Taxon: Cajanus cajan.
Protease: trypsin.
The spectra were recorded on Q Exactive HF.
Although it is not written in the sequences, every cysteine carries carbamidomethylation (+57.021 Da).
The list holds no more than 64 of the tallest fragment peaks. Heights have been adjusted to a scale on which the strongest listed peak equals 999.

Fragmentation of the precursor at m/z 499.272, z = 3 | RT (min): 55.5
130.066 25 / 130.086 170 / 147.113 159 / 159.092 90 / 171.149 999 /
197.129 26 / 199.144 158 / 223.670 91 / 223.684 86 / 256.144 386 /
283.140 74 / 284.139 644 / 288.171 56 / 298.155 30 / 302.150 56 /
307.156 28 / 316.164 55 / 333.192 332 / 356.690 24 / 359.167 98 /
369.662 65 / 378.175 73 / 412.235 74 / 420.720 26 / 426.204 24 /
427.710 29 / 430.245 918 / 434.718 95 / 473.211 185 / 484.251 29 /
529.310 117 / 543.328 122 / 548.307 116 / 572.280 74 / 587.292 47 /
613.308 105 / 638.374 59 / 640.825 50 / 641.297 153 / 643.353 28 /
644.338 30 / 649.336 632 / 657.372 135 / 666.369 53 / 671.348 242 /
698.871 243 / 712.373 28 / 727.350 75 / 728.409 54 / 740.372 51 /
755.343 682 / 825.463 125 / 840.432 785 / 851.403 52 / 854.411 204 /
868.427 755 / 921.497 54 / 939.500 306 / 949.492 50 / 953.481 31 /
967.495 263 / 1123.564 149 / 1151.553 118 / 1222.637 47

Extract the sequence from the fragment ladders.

Given a precursor m/z of 499.272 and a charge of 3+, the neutral mass equals 1494.794 Da.

The y series goes from the C-terminus, and its starting value is water plus a proton (19.018):
y1 147.113: +128.095 = K
y2 333.192: +186.079 = W
y3 430.245: +97.053 = P
y4 543.328: +113.083 = L/I
y5 657.372: +114.044 = N
y6 728.409: +71.037 = A
y7 825.463: +97.054 = P
y8 939.500: +114.037 = N
What remains between the final y ion and the whole peptide (MH+)? 556.30 = unidentified residues

b ions, from the N-terminus, starting at a proton (1.007):
b2 199.144: +198.137 = maybe V + V
b(n) 671.348: +472.204 = unidentified residues
b(n) 953.481: +282.133 = unidentified residues

From b 199.144, y 939.500 and the neutral mass: 358.16 = unidentified residues

What the steps support is (198.137 Da)(358.16 Da)NPANLPWK; they leave the rest open. Mass does not tell L from I, so L stands for either.

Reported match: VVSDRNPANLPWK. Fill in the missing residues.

VV weighs 198.137, for the gap of 198.137.
SDR weighs 358.160, for the gap of 358.16.
Its calculated mass is 1494.794 Da, and the precursor gives 1494.794.

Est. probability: 99%
Annotation: y1-NH3 130.086; y1 147.113; Imm-W 159.092; a2 171.149; b2 199.144; int PW-CO 256.144; int NPA 283.140; int PW 284.139; y2-NH3 316.164; y2 333.192; int SDR 359.167; y3-H2O 412.235; y3 430.245; int SDRN 473.211; y4 543.328; y9 2+ 548.307; y11-NH3 2+ 640.825; a6 643.353; y11 2+ 649.336; y5 657.372; b6 671.348; y12 2+ 698.871; y6 728.409; y7 825.463; y8 939.500; b9 953.481